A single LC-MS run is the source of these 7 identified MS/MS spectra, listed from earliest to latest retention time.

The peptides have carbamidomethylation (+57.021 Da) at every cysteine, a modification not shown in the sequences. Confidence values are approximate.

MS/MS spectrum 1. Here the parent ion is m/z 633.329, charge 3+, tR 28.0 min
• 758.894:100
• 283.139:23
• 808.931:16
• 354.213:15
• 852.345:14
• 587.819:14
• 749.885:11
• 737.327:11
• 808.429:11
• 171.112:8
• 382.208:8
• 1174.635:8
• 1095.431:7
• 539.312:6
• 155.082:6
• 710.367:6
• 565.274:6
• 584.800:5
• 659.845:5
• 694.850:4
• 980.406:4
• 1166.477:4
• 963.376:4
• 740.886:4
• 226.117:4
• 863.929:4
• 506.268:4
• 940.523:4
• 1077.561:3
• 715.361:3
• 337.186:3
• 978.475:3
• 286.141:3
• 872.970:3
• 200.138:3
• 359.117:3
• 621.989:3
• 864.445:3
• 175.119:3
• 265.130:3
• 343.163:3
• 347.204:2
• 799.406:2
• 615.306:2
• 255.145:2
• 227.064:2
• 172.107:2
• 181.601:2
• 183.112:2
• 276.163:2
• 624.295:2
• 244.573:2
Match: GPQVPTGSPHGSTRPPPTK
ID confidence: 99%
Modified residues: none | Matched intensity: 65% | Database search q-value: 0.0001 | Residues the ladder does not order: G1-P2, G7-S8, P9-H10, G11-R14, P15-K19
Peak identities:
• 758.894:100 = y15++
• 283.139:23 = b3
• 808.931:16 = y16++ M+1
• 354.213:15 = a4
• 852.345:14 = ?
• 587.819:14 = y11++
• 749.885:11 = y15-H2O++
• 737.327:11 = ?
• 808.429:11 = y16++
• 171.112:8 = ?
• 382.208:8 = b4
• 1174.635:8 = y11
• 1095.431:7 = ?
• 539.312:6 = y5
• 155.082:6 = b2
• 710.367:6 = y14++
• 565.274:6 = ?
• 584.800:5 = ?
• 659.845:5 = y13++
• 694.850:4 = ?
• 980.406:4 = ?
• 1166.477:4 = ?
• 963.376:4 = ?
• 740.886:4 = ?
• 226.117:4 = internal PQ
• 863.929:4 = ?
• 506.268:4 = ?
• 940.523:4 = y9
• 1077.561:3 = ?
• 715.361:3 = ?
• 337.186:3 = ?
• 978.475:3 = ?
• 286.141:3 = ?
• 872.970:3 = ?
• 200.138:3 = ?
• 359.117:3 = ?
• 621.989:3 = ?
• 864.445:3 = ?
• 175.119:3 = ?
• 265.130:3 = b3-H2O
• 343.163:3 = internal PTGS
• 347.204:2 = ?
• 799.406:2 = ?
• 615.306:2 = ?
• 255.145:2 = a3
• 227.064:2 = ?
• 172.107:2 = ?
• 181.601:2 = ?
• 183.112:2 = ?
• 276.163:2 = ?
• 624.295:2 = ?
• 244.573:2 = ?

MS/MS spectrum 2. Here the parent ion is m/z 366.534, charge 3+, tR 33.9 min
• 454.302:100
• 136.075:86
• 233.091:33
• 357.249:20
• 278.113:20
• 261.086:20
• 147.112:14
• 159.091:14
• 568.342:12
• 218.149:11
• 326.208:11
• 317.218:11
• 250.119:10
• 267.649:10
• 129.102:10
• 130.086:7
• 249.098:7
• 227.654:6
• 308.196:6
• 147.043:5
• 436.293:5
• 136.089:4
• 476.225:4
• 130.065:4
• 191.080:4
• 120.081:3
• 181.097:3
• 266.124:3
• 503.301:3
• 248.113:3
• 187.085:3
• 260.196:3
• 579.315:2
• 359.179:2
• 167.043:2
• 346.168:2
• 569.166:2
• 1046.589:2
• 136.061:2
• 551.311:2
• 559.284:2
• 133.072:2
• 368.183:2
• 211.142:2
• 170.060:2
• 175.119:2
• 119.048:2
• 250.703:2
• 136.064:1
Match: NGSSANIPPLK
ID confidence: 90%
Modified residues: none | Matched intensity: 35% | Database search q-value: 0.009 | Residues the ladder does not order: N1-I7
Peak identities:
• 454.302:100 = y4
• 136.075:86 = ?
• 233.091:33 = ?
• 357.249:20 = y3
• 278.113:20 = ?
• 261.086:20 = ?
• 147.112:14 = y1
• 159.091:14 = ?
• 568.342:12 = ?
• 218.149:11 = ?
• 326.208:11 = ?
• 317.218:11 = ?
• 250.119:10 = ?
• 267.649:10 = ?
• 129.102:10 = y1-H2O
• 130.086:7 = y1-NH3
• 249.098:7 = ?
• 227.654:6 = y4++
• 308.196:6 = internal IPP
• 147.043:5 = ?
• 436.293:5 = y4-H2O
• 136.089:4 = ?
• 476.225:4 = ?
• 130.065:4 = ?
• 191.080:4 = ?
• 120.081:3 = ?
• 181.097:3 = ?
• 266.124:3 = ?
• 503.301:3 = ?
• 248.113:3 = ?
• 187.085:3 = ?
• 260.196:3 = y2
• 579.315:2 = ?
• 359.179:2 = ?
• 167.043:2 = ?
• 346.168:2 = ?
• 569.166:2 = ?
• 1046.589:2 = ?
• 136.061:2 = ?
• 551.311:2 = ?
• 559.284:2 = ?
• 133.072:2 = ?
• 368.183:2 = ?
• 211.142:2 = ?
• 170.060:2 = ?
• 175.119:2 = ?
• 119.048:2 = ?
• 250.703:2 = ?
• 136.064:1 = ?

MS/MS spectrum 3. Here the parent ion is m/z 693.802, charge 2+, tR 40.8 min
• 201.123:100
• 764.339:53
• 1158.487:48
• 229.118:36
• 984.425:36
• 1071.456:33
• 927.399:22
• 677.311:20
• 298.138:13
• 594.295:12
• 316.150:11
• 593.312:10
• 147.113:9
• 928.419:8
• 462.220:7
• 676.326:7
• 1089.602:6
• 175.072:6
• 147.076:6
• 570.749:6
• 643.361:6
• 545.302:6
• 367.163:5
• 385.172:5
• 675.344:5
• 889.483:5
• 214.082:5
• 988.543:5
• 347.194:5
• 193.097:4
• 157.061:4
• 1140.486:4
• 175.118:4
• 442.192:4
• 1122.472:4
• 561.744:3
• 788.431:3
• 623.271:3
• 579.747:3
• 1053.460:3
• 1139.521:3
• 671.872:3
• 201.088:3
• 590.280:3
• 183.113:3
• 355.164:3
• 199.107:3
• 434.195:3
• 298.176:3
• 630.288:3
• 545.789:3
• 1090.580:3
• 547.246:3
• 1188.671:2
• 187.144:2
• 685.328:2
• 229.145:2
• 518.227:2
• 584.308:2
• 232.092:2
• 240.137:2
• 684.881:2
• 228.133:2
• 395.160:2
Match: DLSSGYSSQDAEK
ID confidence: 99%
Modified residues: none | Matched intensity: 76% | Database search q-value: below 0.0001 | Residues the ladder does not order: D1-L2, A11-E12
Peak identities:
• 201.123:100 = a2
• 764.339:53 = y7
• 1158.487:48 = y11
• 229.118:36 = b2
• 984.425:36 = y9
• 1071.456:33 = y10
• 927.399:22 = y8
• 677.311:20 = y6
• 298.138:13 = b3-H2O
• 594.295:12 = ?
• 316.150:11 = b3
• 593.312:10 = ?
• 147.113:9 = y1
• 928.419:8 = ?
• 462.220:7 = y4
• 676.326:7 = ?
• 1089.602:6 = ?
• 175.072:6 = internal SS
• 147.076:6 = internal SS-CO
• 570.749:6 = y11-H2O++
• 643.361:6 = ?
• 545.302:6 = ?
• 367.163:5 = ?
• 385.172:5 = b4-H2O
• 675.344:5 = ?
• 889.483:5 = ?
• 214.082:5 = internal SSG-H2O
• 988.543:5 = ?
• 347.194:5 = y3
• 193.097:4 = ?
• 157.061:4 = internal SS-H2O
• 1140.486:4 = y11-H2O
• 175.118:4 = ?
• 442.192:4 = b5-H2O
• 1122.472:4 = ?
• 561.744:3 = ?
• 788.431:3 = ?
• 623.271:3 = b6
• 579.747:3 = y11++
• 1053.460:3 = y10-H2O
• 1139.521:3 = ?
• 671.872:3 = ?
• 201.088:3 = internal AE
• 590.280:3 = y5
• 183.113:3 = ?
• 355.164:3 = ?
• 199.107:3 = ?
• 434.195:3 = ?
• 298.176:3 = ?
• 630.288:3 = ?
• 545.789:3 = ?
• 1090.580:3 = ?
• 547.246:3 = ?
• 1188.671:2 = ?
• 187.144:2 = ?
• 685.328:2 = ?
• 229.145:2 = ?
• 518.227:2 = ?
• 584.308:2 = ?
• 232.092:2 = internal SSG
• 240.137:2 = ?
• 684.881:2 = ?
• 228.133:2 = ?
• 395.160:2 = ?
Apparently also in the isolation window: TPVTVTLKENER (2+), giving y1 175.12, b2 199.11, b3 298.18, y4 547.25, y5 675.34, y8 988.54

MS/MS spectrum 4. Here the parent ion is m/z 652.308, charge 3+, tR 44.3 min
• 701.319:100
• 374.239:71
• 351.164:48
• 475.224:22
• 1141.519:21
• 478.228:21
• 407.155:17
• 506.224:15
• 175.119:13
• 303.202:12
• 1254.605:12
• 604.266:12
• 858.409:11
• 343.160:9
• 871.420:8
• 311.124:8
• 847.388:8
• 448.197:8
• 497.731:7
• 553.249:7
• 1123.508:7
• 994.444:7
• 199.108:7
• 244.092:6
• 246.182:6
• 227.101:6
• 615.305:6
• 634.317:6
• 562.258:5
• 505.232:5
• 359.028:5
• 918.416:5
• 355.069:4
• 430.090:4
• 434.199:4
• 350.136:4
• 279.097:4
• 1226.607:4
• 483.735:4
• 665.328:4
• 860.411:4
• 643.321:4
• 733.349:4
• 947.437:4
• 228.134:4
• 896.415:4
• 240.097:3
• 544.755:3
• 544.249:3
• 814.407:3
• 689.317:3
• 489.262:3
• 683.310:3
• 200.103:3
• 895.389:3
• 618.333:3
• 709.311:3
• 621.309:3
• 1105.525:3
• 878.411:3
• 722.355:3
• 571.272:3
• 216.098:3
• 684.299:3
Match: GGTAGAHLGSSSTGLPEGAGDR
ID confidence: 90%
Modified residues: none | Matched intensity: 53% | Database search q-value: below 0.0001 | Residues the ladder does not order: G1-T3, A4-L8, S12-T13, G18-D21
Peak identities:
• 701.319:100 = y7
• 374.239:71 = ?
• 351.164:48 = y7++
• 475.224:22 = y5
• 1141.519:21 = b14
• 478.228:21 = y10-NH3++
• 407.155:17 = ?
• 506.224:15 = ?
• 175.119:13 = y1
• 303.202:12 = ?
• 1254.605:12 = b15
• 604.266:12 = y6
• 858.409:11 = ?
• 343.160:9 = ?
• 871.420:8 = y9
• 311.124:8 = ?
• 847.388:8 = ?
• 448.197:8 = ?
• 497.731:7 = ?
• 553.249:7 = ?
• 1123.508:7 = b14-H2O
• 994.444:7 = ?
• 199.108:7 = internal PE-CO
• 244.092:6 = internal AGD
• 246.182:6 = ?
• 227.101:6 = internal PE
• 615.305:6 = ?
• 634.317:6 = ?
• 562.258:5 = b14-H2O++
• 505.232:5 = ?
• 359.028:5 = ?
• 918.416:5 = ?
• 355.069:4 = ?
• 430.090:4 = ?
• 434.199:4 = ?
• 350.136:4 = ?
• 279.097:4 = ?
• 1226.607:4 = a15
• 483.735:4 = ?
• 665.328:4 = b8
• 860.411:4 = ?
• 643.321:4 = ?
• 733.349:4 = ?
• 947.437:4 = ?
• 228.134:4 = ?
• 896.415:4 = b11
• 240.097:3 = ?
• 544.755:3 = ?
• 544.249:3 = ?
• 814.407:3 = y8
• 689.317:3 = ?
• 489.262:3 = ?
• 683.310:3 = y7-H2O
• 200.103:3 = internal AGA
• 895.389:3 = ?
• 618.333:3 = ?
• 709.311:3 = ?
• 621.309:3 = ?
• 1105.525:3 = ?
• 878.411:3 = b11-H2O
• 722.355:3 = b9
• 571.272:3 = ?
• 216.098:3 = b3
• 684.299:3 = y7-NH3

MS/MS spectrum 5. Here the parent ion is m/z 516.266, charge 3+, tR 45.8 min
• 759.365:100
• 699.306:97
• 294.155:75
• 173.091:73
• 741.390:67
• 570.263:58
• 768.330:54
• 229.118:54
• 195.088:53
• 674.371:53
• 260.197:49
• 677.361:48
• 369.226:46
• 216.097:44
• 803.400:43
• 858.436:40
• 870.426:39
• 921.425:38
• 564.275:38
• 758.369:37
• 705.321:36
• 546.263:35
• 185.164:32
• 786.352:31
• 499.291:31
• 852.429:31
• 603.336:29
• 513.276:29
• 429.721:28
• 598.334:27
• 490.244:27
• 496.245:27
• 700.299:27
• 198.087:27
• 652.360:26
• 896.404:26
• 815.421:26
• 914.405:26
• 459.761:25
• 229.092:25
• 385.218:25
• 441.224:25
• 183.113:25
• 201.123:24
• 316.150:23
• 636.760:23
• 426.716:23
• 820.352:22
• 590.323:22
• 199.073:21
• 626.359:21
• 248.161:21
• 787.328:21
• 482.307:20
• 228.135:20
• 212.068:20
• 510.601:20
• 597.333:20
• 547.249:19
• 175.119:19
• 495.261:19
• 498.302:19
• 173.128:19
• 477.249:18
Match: KSNFSLEDIQHTK
ID confidence: 99%
Modified residues: none | Matched intensity: 23% | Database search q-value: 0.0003 | Residues the ladder does not order: K1-F4, T12-K13
Peak identities:
• 759.365:100 = ?
• 699.306:97 = ?
• 294.155:75 = ?
• 173.091:73 = ?
• 741.390:67 = y6
• 570.263:58 = ?
• 768.330:54 = ?
• 229.118:54 = ?
• 195.088:53 = ?
• 674.371:53 = ?
• 260.197:49 = ?
• 677.361:48 = b6
• 369.226:46 = ?
• 216.097:44 = ?
• 803.400:43 = ?
• 858.436:40 = ?
• 870.426:39 = y7
• 921.425:38 = b8
• 564.275:38 = b5
• 758.369:37 = ?
• 705.321:36 = ?
• 546.263:35 = b5-H2O
• 185.164:32 = ?
• 786.352:31 = ?
• 499.291:31 = ?
• 852.429:31 = y7-H2O
• 603.336:29 = ?
• 513.276:29 = y4
• 429.721:28 = ?
• 598.334:27 = ?
• 490.244:27 = ?
• 496.245:27 = y4-NH3
• 700.299:27 = ?
• 198.087:27 = ?
• 652.360:26 = ?
• 896.404:26 = ?
• 815.421:26 = ?
• 914.405:26 = ?
• 459.761:25 = ?
• 229.092:25 = ?
• 385.218:25 = y3
• 441.224:25 = ?
• 183.113:25 = ?
• 201.123:24 = ?
• 316.150:23 = ?
• 636.760:23 = ?
• 426.716:23 = y7-H2O++
• 820.352:22 = ?
• 590.323:22 = ?
• 199.073:21 = ?
• 626.359:21 = y5
• 248.161:21 = y2
• 787.328:21 = ?
• 482.307:20 = ?
• 228.135:20 = ?
• 212.068:20 = ?
• 510.601:20 = ?
• 597.333:20 = ?
• 547.249:19 = b5-NH3
• 175.119:19 = ?
• 495.261:19 = y4-H2O
• 498.302:19 = ?
• 173.128:19 = ?
• 477.249:18 = b4

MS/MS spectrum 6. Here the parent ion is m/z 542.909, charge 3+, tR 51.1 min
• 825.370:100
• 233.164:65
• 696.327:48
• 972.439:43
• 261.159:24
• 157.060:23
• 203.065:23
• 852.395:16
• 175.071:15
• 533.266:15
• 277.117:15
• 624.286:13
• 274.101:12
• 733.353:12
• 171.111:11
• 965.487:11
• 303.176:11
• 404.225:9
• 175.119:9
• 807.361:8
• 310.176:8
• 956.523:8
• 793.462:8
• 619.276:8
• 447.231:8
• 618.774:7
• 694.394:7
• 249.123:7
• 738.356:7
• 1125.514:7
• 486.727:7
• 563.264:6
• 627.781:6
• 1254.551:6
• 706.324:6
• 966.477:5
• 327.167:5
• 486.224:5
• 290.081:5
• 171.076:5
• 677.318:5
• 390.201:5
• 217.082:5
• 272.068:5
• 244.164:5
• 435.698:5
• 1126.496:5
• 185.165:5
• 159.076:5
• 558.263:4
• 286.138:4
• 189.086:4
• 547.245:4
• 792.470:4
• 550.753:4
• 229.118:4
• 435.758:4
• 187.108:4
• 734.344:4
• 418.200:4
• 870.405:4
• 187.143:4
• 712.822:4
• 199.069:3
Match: ESYFETHSVEDAGR
ID confidence: 90%
Modified residues: none | Matched intensity: 14% | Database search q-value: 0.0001 | Residues the ladder does not order: E1-S2, S8-V9, A12-G13
Peak identities:
• 825.370:100 = ?
• 233.164:65 = ?
• 696.327:48 = ?
• 972.439:43 = ?
• 261.159:24 = ?
• 157.060:23 = ?
• 203.065:23 = ?
• 852.395:16 = y8-H2O
• 175.071:15 = ?
• 533.266:15 = ?
• 277.117:15 = ?
• 624.286:13 = y11++
• 274.101:12 = ?
• 733.353:12 = y7
• 171.111:11 = ?
• 965.487:11 = ?
• 303.176:11 = y3
• 404.225:9 = ?
• 175.119:9 = y1
• 807.361:8 = ?
• 310.176:8 = ?
• 956.523:8 = ?
• 793.462:8 = ?
• 619.276:8 = ?
• 447.231:8 = ?
• 618.774:7 = ?
• 694.394:7 = ?
• 249.123:7 = ?
• 738.356:7 = ?
• 1125.514:7 = ?
• 486.727:7 = ?
• 563.264:6 = ?
• 627.781:6 = ?
• 1254.551:6 = ?
• 706.324:6 = ?
• 966.477:5 = ?
• 327.167:5 = ?
• 486.224:5 = y9++
• 290.081:5 = ?
• 171.076:5 = ?
• 677.318:5 = ?
• 390.201:5 = ?
• 217.082:5 = b2
• 272.068:5 = ?
• 244.164:5 = ?
• 435.698:5 = y8++
• 1126.496:5 = ?
• 185.165:5 = ?
• 159.076:5 = ?
• 558.263:4 = ?
• 286.138:4 = ?
• 189.086:4 = a2
• 547.245:4 = y5
• 792.470:4 = ?
• 550.753:4 = y10++
• 229.118:4 = ?
• 435.758:4 = ?
• 187.108:4 = ?
• 734.344:4 = ?
• 418.200:4 = y4
• 870.405:4 = y8
• 187.143:4 = ?
• 712.822:4 = ?
• 199.069:3 = b2-H2O
Apparently also in the isolation window: IFEYETQR (2+), giving b2 261.16, b3 390.20, y3 404.23, y4 533.27, y5 696.33, y6 825.37, y7 972.44

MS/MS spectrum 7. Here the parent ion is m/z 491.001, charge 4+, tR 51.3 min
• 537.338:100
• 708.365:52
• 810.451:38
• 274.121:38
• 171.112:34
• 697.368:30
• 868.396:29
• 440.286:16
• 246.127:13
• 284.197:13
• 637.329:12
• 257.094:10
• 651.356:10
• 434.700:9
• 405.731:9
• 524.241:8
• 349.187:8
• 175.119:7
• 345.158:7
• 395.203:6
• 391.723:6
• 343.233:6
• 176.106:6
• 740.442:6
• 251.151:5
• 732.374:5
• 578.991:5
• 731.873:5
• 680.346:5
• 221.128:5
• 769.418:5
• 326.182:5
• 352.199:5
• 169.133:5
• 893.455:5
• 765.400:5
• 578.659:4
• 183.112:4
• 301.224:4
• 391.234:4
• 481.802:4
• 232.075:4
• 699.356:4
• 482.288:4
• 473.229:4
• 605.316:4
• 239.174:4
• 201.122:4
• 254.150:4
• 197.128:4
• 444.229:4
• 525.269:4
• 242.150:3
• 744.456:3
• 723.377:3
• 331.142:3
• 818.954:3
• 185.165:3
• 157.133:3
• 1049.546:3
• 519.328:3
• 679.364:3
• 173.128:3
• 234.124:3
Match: FTLHPNTTGVQNPHIER
ID confidence: 90%
Modified residues: none | Matched intensity: 8% | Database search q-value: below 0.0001 | Residues the ladder does not order: T2-H4, P5-T8, G9-V10, P13-E16
Peak identities:
• 537.338:100 = ?
• 708.365:52 = ?
• 810.451:38 = ?
• 274.121:38 = ?
• 171.112:34 = ?
• 697.368:30 = ?
• 868.396:29 = ?
• 440.286:16 = ?
• 246.127:13 = ?
• 284.197:13 = ?
• 637.329:12 = ?
• 257.094:10 = ?
• 651.356:10 = y5
• 434.700:9 = ?
• 405.731:9 = ?
• 524.241:8 = ?
• 349.187:8 = ?
• 175.119:7 = y1
• 345.158:7 = ?
• 395.203:6 = ?
• 391.723:6 = ?
• 343.233:6 = ?
• 176.106:6 = ?
• 740.442:6 = ?
• 251.151:5 = ?
• 732.374:5 = y13++ M+1
• 578.991:5 = ?
• 731.873:5 = y13++
• 680.346:5 = ?
• 221.128:5 = a2
• 769.418:5 = ?
• 326.182:5 = y5++
• 352.199:5 = ?
• 169.133:5 = ?
• 893.455:5 = y7
• 765.400:5 = y6
• 578.659:4 = ?
• 183.112:4 = ?
• 301.224:4 = ?
• 391.234:4 = ?
• 481.802:4 = ?
• 232.075:4 = ?
• 699.356:4 = ?
• 482.288:4 = ?
• 473.229:4 = ?
• 605.316:4 = y16+++
• 239.174:4 = ?
• 201.122:4 = ?
• 254.150:4 = ?
• 197.128:4 = ?
• 444.229:4 = ?
• 525.269:4 = ?
• 242.150:3 = ?
• 744.456:3 = ?
• 723.377:3 = ?
• 331.142:3 = ?
• 818.954:3 = ?
• 185.165:3 = ?
• 157.133:3 = ?
• 1049.546:3 = y9
• 519.328:3 = ?
• 679.364:3 = ?
• 173.128:3 = ?
• 234.124:3 = ?
Apparently also in the isolation window: AVLCPPPVK (2+), giving b2 171.11, b3 284.20, y3 343.23, y4 440.29, b4 444.23, y5 537.34, y6 697.37, y7 810.45

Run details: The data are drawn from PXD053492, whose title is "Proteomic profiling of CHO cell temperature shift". Source species: Cricetulus griseus. Conditions of this sample: strain: CHO-K1 (monoclonal antibody producing); material: cells; medium: SFM-II; treatment: temperature shift to 31 °C. The protein sample was treated with trypsin for digestion. Instrument: Orbitrap Eclipse, HCD.